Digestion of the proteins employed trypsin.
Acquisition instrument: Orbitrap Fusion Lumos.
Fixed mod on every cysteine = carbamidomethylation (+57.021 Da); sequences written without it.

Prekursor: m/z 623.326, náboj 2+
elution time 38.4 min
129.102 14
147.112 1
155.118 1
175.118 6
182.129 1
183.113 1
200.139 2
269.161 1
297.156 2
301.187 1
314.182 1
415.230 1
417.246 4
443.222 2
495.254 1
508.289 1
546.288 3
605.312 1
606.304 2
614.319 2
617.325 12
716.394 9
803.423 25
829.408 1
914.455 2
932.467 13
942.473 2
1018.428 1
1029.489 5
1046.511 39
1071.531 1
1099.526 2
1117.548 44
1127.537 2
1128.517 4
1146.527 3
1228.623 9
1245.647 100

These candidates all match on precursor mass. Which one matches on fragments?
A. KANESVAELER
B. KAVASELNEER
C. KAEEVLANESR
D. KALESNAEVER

Answer: A
Matching b and y ions: 14 for A, 6 for B, 5 for C and 6 for D.

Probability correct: 0.99
Peak annotations: y1 (175.118) | b2-H2O (182.129) | b2-NH3 (183.113) | b2 (200.139) | b3-NH3 (297.156) | b3 (314.182) | a4 (415.230) | y3 (417.246) | b4 (443.222) | y4 (546.288) | prec-H2O++ (614.319) | y5 (617.325) | y6 (716.394) | y7 (803.423) | b8 (829.408) | y8-H2O (914.455) | y8 (932.467) | y9-NH3 (1029.489) | y9 (1046.511) | b10 (1071.531) | y10 (1117.548) | prec (1245.647)